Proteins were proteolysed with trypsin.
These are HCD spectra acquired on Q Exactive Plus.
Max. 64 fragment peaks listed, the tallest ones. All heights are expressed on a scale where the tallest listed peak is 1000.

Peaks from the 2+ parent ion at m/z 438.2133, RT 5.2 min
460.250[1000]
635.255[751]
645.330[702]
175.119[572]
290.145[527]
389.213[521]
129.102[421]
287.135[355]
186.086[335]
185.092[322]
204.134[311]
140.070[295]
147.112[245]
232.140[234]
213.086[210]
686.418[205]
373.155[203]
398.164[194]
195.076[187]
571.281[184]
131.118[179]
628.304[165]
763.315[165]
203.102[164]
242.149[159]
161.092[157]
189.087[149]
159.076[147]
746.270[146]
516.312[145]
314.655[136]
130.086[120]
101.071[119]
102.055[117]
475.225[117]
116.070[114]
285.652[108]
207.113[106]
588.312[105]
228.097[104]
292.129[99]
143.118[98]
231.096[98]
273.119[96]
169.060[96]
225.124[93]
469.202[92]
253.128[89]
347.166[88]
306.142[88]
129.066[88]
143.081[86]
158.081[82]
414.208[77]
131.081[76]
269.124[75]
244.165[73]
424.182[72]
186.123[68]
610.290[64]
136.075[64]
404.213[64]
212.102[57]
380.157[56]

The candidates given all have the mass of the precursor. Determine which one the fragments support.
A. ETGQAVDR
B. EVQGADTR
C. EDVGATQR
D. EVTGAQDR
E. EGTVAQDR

Option A, ETGQAVDR.

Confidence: 99%
Peak annotations:
mz,ion
175.12,y1
290.15,y2
389.21,y3
460.25,y4
588.31,y5
645.33,y6
231.10,b2
273.12,y2-NH3
571.28,y5-NH3
285.65,y5-H2O++
628.30,y6-NH3
314.66,y6-NH3++
213.09,b2-H2O
398.16,b4-H2O
469.20,b5-H2O
102.06,a1
203.10,a2
131.08,int. TG-CO
159.08,int. TG
186.09,int. GQ
269.12,int. TGQ-H2O
287.14,int. TGQ
101.07,Imm-Q